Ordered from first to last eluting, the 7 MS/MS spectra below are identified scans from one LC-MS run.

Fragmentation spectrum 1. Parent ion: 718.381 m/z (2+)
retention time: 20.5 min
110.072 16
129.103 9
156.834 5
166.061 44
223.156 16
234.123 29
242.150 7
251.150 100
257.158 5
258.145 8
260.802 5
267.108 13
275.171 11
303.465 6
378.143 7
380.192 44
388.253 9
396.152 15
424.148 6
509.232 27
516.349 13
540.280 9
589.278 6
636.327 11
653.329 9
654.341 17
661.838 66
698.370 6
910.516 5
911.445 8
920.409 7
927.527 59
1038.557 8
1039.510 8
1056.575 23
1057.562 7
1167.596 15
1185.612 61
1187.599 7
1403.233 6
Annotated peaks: 251.150 [b2] | 661.838 [y11^2] | 1185.612 [y10] | 927.527 [y8] | 380.192 [b3] | 509.232 [b4] | 1056.575 [y9] | 223.156 [a2] | 110.072 [imm(H)] | 396.152 [int(HEE)] | 1167.596 [y10-H2O] | 267.108 [int(HE)] | 516.349 [y4] | 275.171 [y2] | 636.327 [b11-H2O^2] | 540.280 [int(PNAEK)] | 388.253 [y3] | 653.329 [y11-NH3^2] | 129.103 [y1-H2O] | 1038.557 [y9-H2O] | 258.145 [y2-NH3] | 378.143 [int(HEE-H2O)] | 920.409 [b8] | 242.150 [int(LQ)] | 257.158 [y2-H2O]
Top hit: IHEEPNAEKLQK (prob. 99%)

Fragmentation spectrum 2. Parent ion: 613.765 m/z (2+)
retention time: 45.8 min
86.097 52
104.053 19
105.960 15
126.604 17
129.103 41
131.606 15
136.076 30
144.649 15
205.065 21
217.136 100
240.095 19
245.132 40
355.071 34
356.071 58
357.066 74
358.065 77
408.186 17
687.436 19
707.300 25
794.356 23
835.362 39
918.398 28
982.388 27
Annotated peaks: 217.136 [a2] | 86.097 [imm(L/I)] | 129.103 [y1-H2O] | 245.132 [b2] | 835.362 [y9] | 918.398 [y10-CH4SO] | 982.388 [y10] | 707.300 [y7] | 104.053 [imm(M)]
Top hit: MLM(ox)GAGDEMAGK (prob. 90%)

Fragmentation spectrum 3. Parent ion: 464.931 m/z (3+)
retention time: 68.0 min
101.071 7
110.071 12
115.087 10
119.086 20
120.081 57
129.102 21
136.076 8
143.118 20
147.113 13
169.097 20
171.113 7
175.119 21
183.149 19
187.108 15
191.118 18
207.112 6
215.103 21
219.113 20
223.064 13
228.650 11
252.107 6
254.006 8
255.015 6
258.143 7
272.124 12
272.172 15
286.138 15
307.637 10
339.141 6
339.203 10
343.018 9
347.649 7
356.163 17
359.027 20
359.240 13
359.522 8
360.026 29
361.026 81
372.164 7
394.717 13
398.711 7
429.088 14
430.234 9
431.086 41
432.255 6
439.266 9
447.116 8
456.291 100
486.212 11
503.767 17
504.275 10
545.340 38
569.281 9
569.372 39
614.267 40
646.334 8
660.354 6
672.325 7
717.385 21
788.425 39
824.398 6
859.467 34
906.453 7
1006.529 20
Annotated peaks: 456.291 [y4] | 120.081 [imm(F)] | 614.267 [b5] | 569.372 [y5] | 175.119 [y1] | 356.163 [b6^2] | 359.240 [y3] | 110.071 [imm(H)] | 228.650 [y4^2] | 486.212 [b4] | 339.203 [int(QPI)] | 307.637 [b5^2] | 439.266 [y4-NH3] | 101.071 [imm(Q)] | 347.649 [b6-NH3^2] | 372.164 [b3] | 824.398 [b7] | 207.112 [a2]
Top hit: SFHNQPILPAIR (prob. 99%)
Probably mixed in: VDGIFAAGDIREK/3 at m/z 464.25, with 147.113 [y1] | 215.103 [b2] | 272.124 [b3] | 432.255 [y3] | 545.340 [y4] | 717.385 [y6] | 788.425 [y7] | 1006.529 [y9]

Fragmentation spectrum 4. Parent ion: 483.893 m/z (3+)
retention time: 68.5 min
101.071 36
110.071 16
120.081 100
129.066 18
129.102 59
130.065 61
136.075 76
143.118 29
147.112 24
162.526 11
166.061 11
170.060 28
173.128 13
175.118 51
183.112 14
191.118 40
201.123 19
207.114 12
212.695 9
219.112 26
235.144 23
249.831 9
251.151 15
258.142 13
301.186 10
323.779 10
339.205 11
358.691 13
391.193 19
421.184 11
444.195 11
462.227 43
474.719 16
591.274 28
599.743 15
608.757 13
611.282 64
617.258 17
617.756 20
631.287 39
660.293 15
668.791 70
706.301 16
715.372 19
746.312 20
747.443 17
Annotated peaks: 668.791 [y11^2] | 611.282 [y10^2] | 175.118 [y1] | 462.227 [y4] | 631.287 [b5] | 591.274 [y5] | 201.123 [a2] | 391.193 [y3] | 706.301 [y6]
Top hit: IDMRDIDEATDR (prob. 99%)

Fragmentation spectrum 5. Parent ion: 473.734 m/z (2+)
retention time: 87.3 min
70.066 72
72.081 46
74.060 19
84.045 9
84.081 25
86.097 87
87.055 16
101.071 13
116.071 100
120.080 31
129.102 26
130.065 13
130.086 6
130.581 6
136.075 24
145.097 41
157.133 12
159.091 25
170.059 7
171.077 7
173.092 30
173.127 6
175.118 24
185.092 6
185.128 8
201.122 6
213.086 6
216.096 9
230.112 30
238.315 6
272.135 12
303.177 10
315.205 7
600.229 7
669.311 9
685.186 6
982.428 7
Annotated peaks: 116.071 [y1] | 86.097 [imm(L/I)] | 70.066 [imm(P)] | 145.097 [a2] | 230.112 [b3] | 173.092 [b2] | 159.091 [imm(W)] | 74.060 [a1] | 87.055 [imm(N)] | 216.096 [int(TN)] | 213.086 [y2-NH3]
Top hit: TAGLWSTNP (prob. 90%)

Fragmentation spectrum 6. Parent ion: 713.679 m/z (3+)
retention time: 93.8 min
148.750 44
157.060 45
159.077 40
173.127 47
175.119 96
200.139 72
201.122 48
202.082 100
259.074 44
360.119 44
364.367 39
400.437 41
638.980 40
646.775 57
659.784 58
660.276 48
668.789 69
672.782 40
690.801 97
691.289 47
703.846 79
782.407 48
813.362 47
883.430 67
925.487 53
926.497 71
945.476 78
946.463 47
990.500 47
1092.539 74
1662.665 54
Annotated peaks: 175.119 [y1] | 945.476 [y7] | 1092.539 [y8] | 660.276 [b6-H2O] | 782.407 [y6] | 259.074 [b2-H2O] | 360.119 [b3-H2O]
Top hit: EM(ox)TVSNIQQFYLEVHER (prob. 90%)

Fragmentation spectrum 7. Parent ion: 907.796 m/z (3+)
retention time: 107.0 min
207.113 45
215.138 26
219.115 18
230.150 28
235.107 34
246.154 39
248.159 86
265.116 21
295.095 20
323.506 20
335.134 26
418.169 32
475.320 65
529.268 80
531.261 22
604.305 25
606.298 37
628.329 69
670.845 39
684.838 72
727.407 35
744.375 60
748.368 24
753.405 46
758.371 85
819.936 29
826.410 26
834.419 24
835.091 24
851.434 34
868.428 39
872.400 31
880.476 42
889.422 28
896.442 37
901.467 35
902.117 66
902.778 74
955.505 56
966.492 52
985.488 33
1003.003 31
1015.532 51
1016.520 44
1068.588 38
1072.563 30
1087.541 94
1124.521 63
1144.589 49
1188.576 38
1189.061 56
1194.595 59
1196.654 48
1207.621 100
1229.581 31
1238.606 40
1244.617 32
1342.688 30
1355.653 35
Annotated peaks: 529.268 [y5] | 628.329 [y6] | 902.117 [parent-NH3^3] | 955.505 [y9] | 1015.532 [y18^2] | 1196.654 [y11] | 207.113 [a2] | 1238.606 [b22^2] | 246.154 [y2] | 1068.588 [y10] | 901.467 [y16^2] | 727.407 [y7] | 235.107 [b2] | 1229.581 [b22-H2O^2] | 819.936 [y15^2]
Top hit: YATDQIVEYANEKQIDLVVGPEAR (prob. 90%)

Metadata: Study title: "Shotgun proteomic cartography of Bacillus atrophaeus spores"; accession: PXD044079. The biological source of the sample is Bacillus atrophaeus ATCC 9372. Recorded for this sample: strain: ATCC 9372; material: spores; extract: SDS-PAGE single band, trypsin digest. Enzyme used for proteolysis: trypsin. The spectra were recorded on Q Exactive HF.